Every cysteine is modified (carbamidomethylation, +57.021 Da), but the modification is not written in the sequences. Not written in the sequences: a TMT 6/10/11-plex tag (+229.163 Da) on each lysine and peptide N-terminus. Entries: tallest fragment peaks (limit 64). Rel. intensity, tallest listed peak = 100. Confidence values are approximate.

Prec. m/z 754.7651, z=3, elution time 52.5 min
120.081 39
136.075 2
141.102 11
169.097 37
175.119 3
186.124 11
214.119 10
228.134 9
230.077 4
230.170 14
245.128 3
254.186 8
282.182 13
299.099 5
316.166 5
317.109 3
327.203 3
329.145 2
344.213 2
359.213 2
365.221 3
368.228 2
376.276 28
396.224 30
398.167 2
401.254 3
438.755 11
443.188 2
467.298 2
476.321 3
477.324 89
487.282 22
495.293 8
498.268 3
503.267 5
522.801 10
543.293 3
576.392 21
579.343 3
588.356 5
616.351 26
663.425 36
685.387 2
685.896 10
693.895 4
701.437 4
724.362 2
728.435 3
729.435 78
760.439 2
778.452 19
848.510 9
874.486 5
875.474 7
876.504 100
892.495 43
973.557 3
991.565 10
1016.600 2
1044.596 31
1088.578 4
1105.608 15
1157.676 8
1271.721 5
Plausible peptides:
1. EGSLLFPAINVNDSVTK 99%
Mods: only the fixed ones | Chemical formula: C96[13C]8H170N22[15N]2O31 | Theoretical neutral mass: 2261.2673 Da | Error: +2.7 ppm | Share of listed intensity explained: 91% | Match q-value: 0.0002 | From protein: Adenosylhomocysteinase (ahcY, A0A6P1ZNC1) | Position in protein: 216-232 | Precursor neutral mass: 2261.273 Da | Order not fixed by the main ion series: G2-S3
Identified fragments: imm. F at 120.081; PA-28 internal at 141.102; PA internal at 169.097; NV-28 internal at 186.124; NV internal at 214.119; IN internal at 228.134; ND internal at 230.077; tag ion at 230.170; FP internal at 245.128; PAI internal at 282.182; NDS-18 internal at 299.099; FPA internal at 316.166; NDS internal at 317.109; INV internal at 327.203; VND internal at 329.145; b1 at 359.213; y1 at 376.276; PAIN internal at 396.224; NVND internal at 443.188; y2 at 477.324; y7-18^2+ at 487.282; PAINV internal at 495.293; b3 at 503.267; y3 at 576.392; a4 at 588.356; b4 at 616.351; y4 at 663.425; y11-17^2+ at 685.387; y11^2+ at 693.895; a5 at 701.437; b5 at 729.435; y5-18 at 760.439; y5 at 778.452; a6 at 848.510; y6-18 at 874.486; y6-17 at 875.474; b6 at 876.504; y6 at 892.495; b7 at 973.557; y7 at 991.565; a8 at 1016.600; b8 at 1044.596; y8-17 at 1088.578; y8 at 1105.608; b9 at 1157.676; b10 at 1271.721

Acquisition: Sample: Oceanidesulfovibrio marinus. Sample conditions: run type: fraction series; strain: CS1; material: cells. Digested with trypsin. For these measurements the instrument was Q Exactive Plus and fragmentation was done by HCD.